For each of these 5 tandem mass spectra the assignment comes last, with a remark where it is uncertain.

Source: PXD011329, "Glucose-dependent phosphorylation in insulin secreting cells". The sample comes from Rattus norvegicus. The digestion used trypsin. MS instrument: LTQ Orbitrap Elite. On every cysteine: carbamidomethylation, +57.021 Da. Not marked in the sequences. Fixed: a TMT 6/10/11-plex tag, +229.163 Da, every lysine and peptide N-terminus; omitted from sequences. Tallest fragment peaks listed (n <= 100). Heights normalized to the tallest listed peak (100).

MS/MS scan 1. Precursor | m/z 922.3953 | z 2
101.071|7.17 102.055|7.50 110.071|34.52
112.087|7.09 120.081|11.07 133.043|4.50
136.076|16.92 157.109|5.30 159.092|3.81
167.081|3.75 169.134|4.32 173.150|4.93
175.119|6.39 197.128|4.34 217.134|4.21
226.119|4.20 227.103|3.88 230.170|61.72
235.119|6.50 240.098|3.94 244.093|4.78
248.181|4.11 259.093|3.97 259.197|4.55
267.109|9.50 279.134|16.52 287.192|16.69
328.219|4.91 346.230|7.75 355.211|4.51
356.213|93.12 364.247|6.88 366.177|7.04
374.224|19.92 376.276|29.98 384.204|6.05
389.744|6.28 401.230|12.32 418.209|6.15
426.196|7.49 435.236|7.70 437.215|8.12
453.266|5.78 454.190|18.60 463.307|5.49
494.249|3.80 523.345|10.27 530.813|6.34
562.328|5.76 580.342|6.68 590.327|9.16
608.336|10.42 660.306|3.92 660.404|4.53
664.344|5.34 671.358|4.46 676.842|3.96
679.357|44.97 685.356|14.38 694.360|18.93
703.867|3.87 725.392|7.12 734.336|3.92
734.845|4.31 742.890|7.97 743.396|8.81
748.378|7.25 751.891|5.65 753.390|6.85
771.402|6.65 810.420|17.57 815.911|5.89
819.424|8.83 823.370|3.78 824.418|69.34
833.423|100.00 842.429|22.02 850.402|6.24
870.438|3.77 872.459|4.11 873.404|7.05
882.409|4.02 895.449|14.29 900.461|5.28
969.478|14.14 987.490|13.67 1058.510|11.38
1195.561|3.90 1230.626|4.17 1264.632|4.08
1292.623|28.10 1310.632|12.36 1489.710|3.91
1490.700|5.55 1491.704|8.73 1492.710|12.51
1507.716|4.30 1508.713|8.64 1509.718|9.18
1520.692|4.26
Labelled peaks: 279.134 [y2], 435.236 [y3], 679.357 [y5], 287.192 [b1], 454.190 [b2], 418.209 [y3-NH3], 748.378 [y6-H3PO4], 895.449 [y7-H3PO4], 1058.510 [y8-H3PO4], 1195.561 [y9-H3PO4], 1292.623 [y10-H3PO4], 356.213 [b2-H3PO4], 453.266 [b3-H3PO4], 590.327 [b4-H3PO4], 753.390 [b5-H3PO4], 900.461 [b6-H3PO4], 259.197 [a1], 426.196 [a2], 873.404 [p-H3PO4++], 401.230 [internal-PFR], 110.071 [H immonium], 112.087 [R-NH3 immonium], 120.081 [F immonium], 136.076 [Y immonium], 230.170 [intact tag]
ID: GS[Phospho]PHYFS[Phospho]PFRPY
Est. probability: 99%
Also possible: none

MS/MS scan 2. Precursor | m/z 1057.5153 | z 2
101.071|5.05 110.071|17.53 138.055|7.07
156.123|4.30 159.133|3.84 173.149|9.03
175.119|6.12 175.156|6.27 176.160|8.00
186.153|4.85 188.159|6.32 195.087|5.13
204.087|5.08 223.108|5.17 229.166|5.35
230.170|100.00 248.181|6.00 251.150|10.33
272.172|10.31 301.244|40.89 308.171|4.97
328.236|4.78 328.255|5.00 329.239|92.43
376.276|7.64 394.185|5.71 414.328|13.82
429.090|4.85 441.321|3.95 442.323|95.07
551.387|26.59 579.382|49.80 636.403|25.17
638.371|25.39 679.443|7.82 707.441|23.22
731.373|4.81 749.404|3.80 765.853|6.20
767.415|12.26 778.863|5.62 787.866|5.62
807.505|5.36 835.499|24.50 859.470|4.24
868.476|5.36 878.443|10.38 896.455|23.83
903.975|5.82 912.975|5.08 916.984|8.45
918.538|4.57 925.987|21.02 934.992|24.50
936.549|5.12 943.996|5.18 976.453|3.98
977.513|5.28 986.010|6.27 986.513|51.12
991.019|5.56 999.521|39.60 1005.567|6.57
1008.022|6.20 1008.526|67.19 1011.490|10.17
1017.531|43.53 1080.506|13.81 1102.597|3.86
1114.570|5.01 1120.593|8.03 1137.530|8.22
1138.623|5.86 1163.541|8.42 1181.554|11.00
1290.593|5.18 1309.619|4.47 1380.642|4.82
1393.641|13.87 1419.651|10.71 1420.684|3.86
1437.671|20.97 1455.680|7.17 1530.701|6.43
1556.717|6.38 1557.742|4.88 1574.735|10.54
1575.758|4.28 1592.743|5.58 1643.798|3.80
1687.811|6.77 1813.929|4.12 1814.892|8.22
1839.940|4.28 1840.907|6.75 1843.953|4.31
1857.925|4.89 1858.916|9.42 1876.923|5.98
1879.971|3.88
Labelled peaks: 638.371 [y3], 767.415 [y4], 896.455 [y5], 1011.490 [y6], 329.239 [b1], 442.323 [b2], 579.382 [b3], 636.403 [b4], 707.441 [b5], 835.499 [b6], 936.549 [b7], 749.404 [y4-H2O], 878.443 [y5-H2O], 1080.506 [y7-H3PO4], 1181.554 [y8-H3PO4], 1309.619 [y9-H3PO4], 1380.642 [y10-H3PO4], 1437.671 [y11-H3PO4], 1574.735 [y12-H3PO4], 787.866 [y12-H3PO4++], 1687.811 [y13-H3PO4], 918.538 [b7-H2O], 1005.567 [b8-H3PO4], 1120.593 [b9-H3PO4], 868.476 [b12-H3PO4++], 925.987 [b13-H3PO4++], 301.244 [a1], 414.328 [a2], 551.387 [a3], 679.443 [a5], 807.505 [a6], 1008.526 [p-H3PO4++], 195.087 [internal-HG], 251.150 [internal-LH], 308.171 [internal-LHG], 394.185 [internal-HGAQ], 731.373 [internal-DEEK], 101.071 [Q immonium], 110.071 [H immonium], 230.170 [intact tag]
ID: VLHGAQTS[Phospho]DEEKDF
Est. probability: 99%
Also possible: none

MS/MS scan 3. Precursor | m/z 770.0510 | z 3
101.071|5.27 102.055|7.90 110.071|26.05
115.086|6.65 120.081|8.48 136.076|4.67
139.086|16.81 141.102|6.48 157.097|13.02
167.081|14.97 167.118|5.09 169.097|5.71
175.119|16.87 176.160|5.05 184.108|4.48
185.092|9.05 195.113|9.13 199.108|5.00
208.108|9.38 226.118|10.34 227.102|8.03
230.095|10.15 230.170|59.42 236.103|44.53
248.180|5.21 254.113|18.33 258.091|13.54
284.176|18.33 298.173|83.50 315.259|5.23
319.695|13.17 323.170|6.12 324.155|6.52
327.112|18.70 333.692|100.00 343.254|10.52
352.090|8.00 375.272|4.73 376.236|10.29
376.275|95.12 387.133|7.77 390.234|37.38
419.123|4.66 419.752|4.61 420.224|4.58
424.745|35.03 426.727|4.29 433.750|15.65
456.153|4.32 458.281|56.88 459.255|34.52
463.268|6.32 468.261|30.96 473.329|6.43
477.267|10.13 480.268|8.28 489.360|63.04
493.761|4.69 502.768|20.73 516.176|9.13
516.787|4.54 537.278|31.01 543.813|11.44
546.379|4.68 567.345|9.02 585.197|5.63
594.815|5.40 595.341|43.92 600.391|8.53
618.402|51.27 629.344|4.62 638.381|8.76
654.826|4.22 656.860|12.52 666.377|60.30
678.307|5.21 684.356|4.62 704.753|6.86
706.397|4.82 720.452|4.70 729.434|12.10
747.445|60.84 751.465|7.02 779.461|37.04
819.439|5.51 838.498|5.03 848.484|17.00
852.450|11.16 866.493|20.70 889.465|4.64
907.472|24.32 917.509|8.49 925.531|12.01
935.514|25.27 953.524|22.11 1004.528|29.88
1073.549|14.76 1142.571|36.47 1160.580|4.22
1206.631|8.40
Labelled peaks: 376.275 [y1], 489.360 [y2], 618.402 [y3], 747.445 [y4], 907.472 [y5], 1004.528 [y6], 502.768 [y6++], 678.307 [y9++], 343.254 [b1], 458.281 [b2], 595.341 [b3], 298.173 [b3++], 666.377 [b4], 333.692 [b4++], 779.461 [b5], 390.234 [b5++], 866.493 [b6], 433.750 [b6++], 953.524 [b7], 477.267 [b7++], 600.391 [y3-H2O], 729.434 [y4-H2O], 889.465 [y5-H2O], 493.761 [y6-H2O++], 1073.549 [y7-H3PO4], 537.278 [y7-H3PO4++], 1160.580 [y8-H3PO4], 848.484 [b6-H2O], 424.745 [b6-H2O++], 935.514 [b7-H2O], 468.261 [b7-H2O++], 516.787 [b8-H2O++], 1206.631 [b10-H3PO4], 315.259 [a1], 567.345 [a3], 638.381 [a4], 751.465 [a5], 838.498 [a6], 925.531 [a7], 157.097 [internal-SP-CO], 167.081 [internal-SP-H2O], 185.092 [internal-SP], 230.095 [internal-PC-CO], 258.091 [internal-PC], 352.090 [internal-PSS[Phospho]], 387.133 [internal-PCE], 419.123 [internal-CEE], 516.176 [internal-PCEE], 102.055 [E immonium], 110.071 [H immonium], 230.170 [intact tag]
ID: LDHALSSPSS[Phospho]PCEEIK
Est. probability: 95%
Also possible: none

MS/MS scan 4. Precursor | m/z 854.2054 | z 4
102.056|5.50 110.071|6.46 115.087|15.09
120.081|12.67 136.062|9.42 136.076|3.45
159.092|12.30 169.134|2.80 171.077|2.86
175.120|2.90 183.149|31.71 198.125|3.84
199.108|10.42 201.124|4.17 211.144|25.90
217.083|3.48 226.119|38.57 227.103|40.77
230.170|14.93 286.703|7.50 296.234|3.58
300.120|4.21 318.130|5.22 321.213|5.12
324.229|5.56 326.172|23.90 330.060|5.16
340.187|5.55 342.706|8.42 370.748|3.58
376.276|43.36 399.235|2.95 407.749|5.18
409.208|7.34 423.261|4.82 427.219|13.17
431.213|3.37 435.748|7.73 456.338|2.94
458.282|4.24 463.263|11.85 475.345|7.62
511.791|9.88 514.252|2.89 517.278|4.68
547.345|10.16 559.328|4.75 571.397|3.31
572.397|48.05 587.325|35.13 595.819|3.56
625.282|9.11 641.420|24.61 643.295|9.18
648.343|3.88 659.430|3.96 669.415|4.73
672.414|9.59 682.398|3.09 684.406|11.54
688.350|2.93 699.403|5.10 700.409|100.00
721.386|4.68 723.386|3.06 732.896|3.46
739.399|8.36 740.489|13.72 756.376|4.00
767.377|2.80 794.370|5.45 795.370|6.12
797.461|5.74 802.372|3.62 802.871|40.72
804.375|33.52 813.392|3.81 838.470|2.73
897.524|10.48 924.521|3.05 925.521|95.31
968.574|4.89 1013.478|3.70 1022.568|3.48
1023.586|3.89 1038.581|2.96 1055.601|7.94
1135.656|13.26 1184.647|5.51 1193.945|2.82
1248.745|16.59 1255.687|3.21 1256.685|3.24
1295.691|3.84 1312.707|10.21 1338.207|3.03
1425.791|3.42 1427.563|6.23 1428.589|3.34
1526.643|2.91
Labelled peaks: 376.276 [y1], 475.345 [y2], 572.397 [y3], 286.703 [y3++], 739.399 [y4], 838.470 [y5], 458.282 [b2], 587.325 [b3], 700.409 [b4], 797.461 [b5], 925.521 [b6], 1022.568 [b7], 1135.656 [b8], 1248.745 [b9], 641.420 [y4-H3PO4], 721.386 [y4-H2O], 321.213 [y4-H3PO4++], 740.489 [y5-H3PO4], 370.748 [y5-H3PO4++], 968.574 [y7-H3PO4], 1055.601 [y8-H3PO4], 1184.647 [y9-H3PO4], 1255.687 [y10-H3PO4], 1312.707 [y11-H3PO4], 1425.791 [y12-H3PO4], 682.398 [b4-H2O], 559.328 [a3], 672.414 [a4], 897.524 [a6], 183.149 [internal-LP-CO], 198.125 [internal-PQ-CO], 199.108 [internal-PE-CO], 201.124 [internal-VT], 211.144 [internal-LP], 217.083 [internal-SE], 226.119 [internal-PQ], 227.103 [internal-PE], 300.120 [internal-TSE-H2O], 318.130 [internal-TSE], 324.229 [internal-PLI], 326.172 [internal-PEV], 340.187 [internal-ELP], 427.219 [internal-PEVT], 431.213 [internal-TSEL], 514.252 [internal-PEVTS], 643.295 [internal-PEVTSE], 102.056 [E immonium], 230.170 [intact tag], 1256.685 [y10-H3PO4 iso1]
ID: VEELPQPLIPEVTSELGAESNNVS[Phospho]PVK
Est. probability: 99%
Also possible: none

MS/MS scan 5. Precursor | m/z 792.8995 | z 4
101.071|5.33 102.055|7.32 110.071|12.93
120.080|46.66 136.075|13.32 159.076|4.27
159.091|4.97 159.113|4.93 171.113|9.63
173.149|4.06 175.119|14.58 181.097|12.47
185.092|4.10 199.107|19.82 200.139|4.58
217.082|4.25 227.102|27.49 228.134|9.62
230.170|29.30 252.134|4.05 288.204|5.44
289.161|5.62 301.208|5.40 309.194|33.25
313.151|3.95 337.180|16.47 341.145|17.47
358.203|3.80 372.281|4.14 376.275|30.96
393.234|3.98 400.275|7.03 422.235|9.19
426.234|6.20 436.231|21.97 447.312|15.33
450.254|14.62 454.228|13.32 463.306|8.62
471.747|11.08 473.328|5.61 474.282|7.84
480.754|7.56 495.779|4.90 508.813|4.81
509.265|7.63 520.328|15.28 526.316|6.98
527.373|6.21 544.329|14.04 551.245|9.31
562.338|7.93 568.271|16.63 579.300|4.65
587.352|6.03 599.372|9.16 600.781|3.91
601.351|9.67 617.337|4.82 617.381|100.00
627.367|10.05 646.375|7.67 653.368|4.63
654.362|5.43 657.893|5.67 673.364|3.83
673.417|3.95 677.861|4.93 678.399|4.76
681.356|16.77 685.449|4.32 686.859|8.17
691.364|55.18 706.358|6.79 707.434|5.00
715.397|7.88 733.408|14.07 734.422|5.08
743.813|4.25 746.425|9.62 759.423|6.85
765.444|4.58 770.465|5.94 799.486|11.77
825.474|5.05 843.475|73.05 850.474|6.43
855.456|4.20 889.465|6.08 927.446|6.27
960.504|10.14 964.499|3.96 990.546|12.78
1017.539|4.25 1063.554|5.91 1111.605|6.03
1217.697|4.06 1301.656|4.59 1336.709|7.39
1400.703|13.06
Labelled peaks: 376.275 [y1], 463.306 [y2], 520.328 [y3], 617.381 [y4], 309.194 [y4++], 746.425 [y5], 843.475 [y6], 990.546 [y7], 495.779 [y7++], 301.208 [b1], 400.275 [b2], 544.329 [b4], 691.364 [b5], 889.465 [b7], 960.504 [b8], 599.372 [y4-H2O], 825.474 [y6-H2O], 526.316 [b4-H2O], 627.367 [b5-CH4SO], 1400.703 [b14-H3PO4], 372.281 [a2], 171.113 [internal-PT-CO], 181.097 [internal-PT-H2O], 199.107 [internal-PT], 200.139 [internal-NL-CO], 227.102 [internal-PE], 228.134 [internal-NL], 341.145 [internal-PEN], 454.228 [internal-PENL], 568.271 [internal-PENLN], 681.356 [internal-PENLNL], 102.055 [E immonium], 120.080 [F immonium], 230.170 [intact tag]
ID: AVGSM[Oxidation]PTAGS[Phospho]AGSVPENLNLFPEPGSK
Est. probability: 65%
Also possible: AVGSM[Oxidation]PTAGSAGS[Phospho]VPENLNLFPEPGSK (30%)
These differ only in where the modification sits.